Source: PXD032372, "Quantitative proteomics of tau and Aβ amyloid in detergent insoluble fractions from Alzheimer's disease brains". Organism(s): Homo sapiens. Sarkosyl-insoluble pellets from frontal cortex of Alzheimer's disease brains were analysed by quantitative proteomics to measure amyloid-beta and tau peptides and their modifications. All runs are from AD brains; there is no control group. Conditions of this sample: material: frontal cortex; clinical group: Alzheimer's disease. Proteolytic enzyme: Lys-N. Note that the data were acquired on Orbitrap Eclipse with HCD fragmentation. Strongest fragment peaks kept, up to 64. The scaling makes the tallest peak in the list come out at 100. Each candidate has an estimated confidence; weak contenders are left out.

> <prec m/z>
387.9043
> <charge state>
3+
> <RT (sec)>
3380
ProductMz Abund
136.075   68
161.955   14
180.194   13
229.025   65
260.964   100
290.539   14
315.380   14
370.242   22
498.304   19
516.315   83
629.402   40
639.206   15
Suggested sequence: KQLYLERVL, probability 90%
Modified residues: none
Molecular formula: C54H92N14O14
Calculated monoisotopic mass: 1160.6917 Da
Error: -0.6 ppm
Protein's organism: Homo sapiens
Residues whose order the peaks leave open: K1-L3, E6-L9
Annotation:
imm Y 136.075
b3 370.242
y4-H2O 498.304
y4 516.315
y5 629.402